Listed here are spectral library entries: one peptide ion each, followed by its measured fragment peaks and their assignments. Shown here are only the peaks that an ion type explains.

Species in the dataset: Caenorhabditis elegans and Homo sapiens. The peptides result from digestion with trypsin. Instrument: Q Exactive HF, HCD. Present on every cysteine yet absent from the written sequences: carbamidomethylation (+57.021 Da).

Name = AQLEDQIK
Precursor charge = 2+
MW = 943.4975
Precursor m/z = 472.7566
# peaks
84.045/299 immonium E-H2O
84.082/416 immonium K-NH3
86.097/999 immonium L/I
88.040/72 immonium D
101.071/363 immonium Q
102.055/213 immonium E
129.102/459 y1-H2O+
130.087/300 y1-NH3+
147.113/489 y1+
172.108/79 a2+
183.077/316 b2-NH3+
200.103/475 b2+
260.197/154 y2+
371.231/56 y3-NH3+
388.256/54 y3+
428.232/57 y7-H2O++
486.217/103 QLED internal
503.285/136 y4+
632.329/142 y5+
745.412/231 y6+
856.434/72 y7-NH3+
Estimated confidence: confident, 99%

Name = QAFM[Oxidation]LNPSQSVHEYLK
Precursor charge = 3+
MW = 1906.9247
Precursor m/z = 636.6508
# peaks
136.076/490 immonium Y
147.113/999 y1+
157.098/338 PS-CO internal
159.113/130 SV-CO internal
167.082/135 PS-H2O internal
169.097/191 SV-H2O internal
172.108/468 a2+
182.093/332 b2-H2O+
183.077/133 b2-NH3+
185.092/395 PS internal
187.108/181 SV internal
200.103/335 b2+
200.139/281 LN-CO internal
212.103/176 NP internal
216.098/186 SQ internal
228.135/298 LN internal
233.131/315 M[Oxidation]L-CO internal
260.198/374 y2+
261.126/313 M[Oxidation]L internal
267.109/245 HE internal
295.110/457 FM[Oxidation] internal
295.142/166 PSQ-H2O internal
313.151/179 PSQ internal
329.161/171 b3-H2O+
330.145/837 b3-NH3+
345.186/178 y5++
347.172/192 b3+
375.168/205 M[Oxidation]LN internal
423.260/338 y3+
430.171/197 HEY internal
453.209/219 SVHE internal
476.195/366 b4-H2O+
477.178/601 b4-NH3+
502.264/142 y8++
522.240/120 FM[Oxidation]LN internal
543.256/166 HEYL internal
545.780/140 y9++
585.296/118 y10-H2O++
589.279/205 b5-H2O+
594.307/896 y10++
642.818/162 y11-NH3++
651.324/167 y11++
689.366/646 y5+
703.324/517 b6-H2O+
788.428/262 y6+
875.458/539 y7+
986.500/293 y8-NH3+
1003.526/352 y8+
1090.544/333 y9+
1187.604/574 y10+
Estimated confidence: confident, 99%

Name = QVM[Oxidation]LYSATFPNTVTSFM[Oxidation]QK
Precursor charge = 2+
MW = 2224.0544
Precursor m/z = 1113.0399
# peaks
173.128/50 TV-CO internal
183.113/114 TV-H2O internal
200.140/238 a2+
201.124/55 TV internal
211.106/64 b2-NH3+
212.102/52 PN internal
228.134/225 b2+
233.131/117 M[Oxidation]L-CO internal
247.111/84 VM[Oxidation] internal
258.144/101 y2-NH3+
261.126/149 M[Oxidation]L internal
275.171/72 y2+
311.171/104 b3-CH4SO+
313.150/78 PNT internal
357.160/145 b3-H2O+
358.143/999 b3-NH3+
360.192/76 VM[Oxidation]L internal
375.168/318 b3+
422.208/111 y3+
424.189/126 M[Oxidation]LY internal
470.242/118 b4-H2O+
471.227/269 b4-NH3+
488.253/141 b4+
505.277/71 y4-CH4SO+
569.276/79 y4+
592.305/92 y5-CH4SO+
633.313/53 b5-H2O+
656.308/186 y5+
693.351/170 y6-CH4SO+
757.358/280 y6+
856.427/96 y7+
892.413/75 b8-H2O+
957.455/68 y8+
1104.570/399 y10-CH4SO+
1151.545/57 y10-NH3+
1168.561/484 y10+
1315.632/96 y11+
1416.678/132 y12+
1487.698/108 y13+
1510.747/164 y14-CH4SO+
1574.726/170 y14+
1737.797/64 y15+
Estimated confidence: confident, 99%